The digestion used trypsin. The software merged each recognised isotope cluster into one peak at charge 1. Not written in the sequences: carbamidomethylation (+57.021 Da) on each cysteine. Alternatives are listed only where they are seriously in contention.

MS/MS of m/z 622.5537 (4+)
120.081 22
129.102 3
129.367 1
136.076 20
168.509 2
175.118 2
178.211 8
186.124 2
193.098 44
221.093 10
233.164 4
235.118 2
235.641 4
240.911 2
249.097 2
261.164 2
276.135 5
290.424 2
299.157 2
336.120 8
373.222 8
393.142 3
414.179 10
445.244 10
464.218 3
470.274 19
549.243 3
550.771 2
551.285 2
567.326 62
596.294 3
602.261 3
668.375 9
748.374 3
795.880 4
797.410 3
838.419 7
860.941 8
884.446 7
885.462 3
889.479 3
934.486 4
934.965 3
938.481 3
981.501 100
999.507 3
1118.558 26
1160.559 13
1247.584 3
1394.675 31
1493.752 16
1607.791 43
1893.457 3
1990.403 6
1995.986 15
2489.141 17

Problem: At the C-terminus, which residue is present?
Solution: Arginine (R).

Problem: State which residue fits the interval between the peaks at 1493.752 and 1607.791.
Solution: The observed gap, 114.039, agrees with the residue mass of asparagine (N), 114.043.

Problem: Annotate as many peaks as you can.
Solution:
mz,ion
120.081,F immonium
136.076,Y immonium
175.118,y1
193.098,a2
221.093,b2
235.118,internal-HP
235.641,y4 2+
276.135,internal-GAF
336.120,b3
373.222,y3
393.142,b4
414.179,internal-FEH
470.274,y4
550.771,y10-H2O 2+
567.326,y5
602.261,b7-H2O
668.375,y6
795.880,y14-NH3 2+
797.410,y7
860.941,y15 2+
884.446,y8
934.486,y16 2+
981.501,y9
1118.558,y10
1394.675,y12
1493.752,y13
1607.791,y14
1995.986,y18

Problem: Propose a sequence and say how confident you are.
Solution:
1) GYDGVGAFLNVFEHPSETPPPTR (prob. 99%)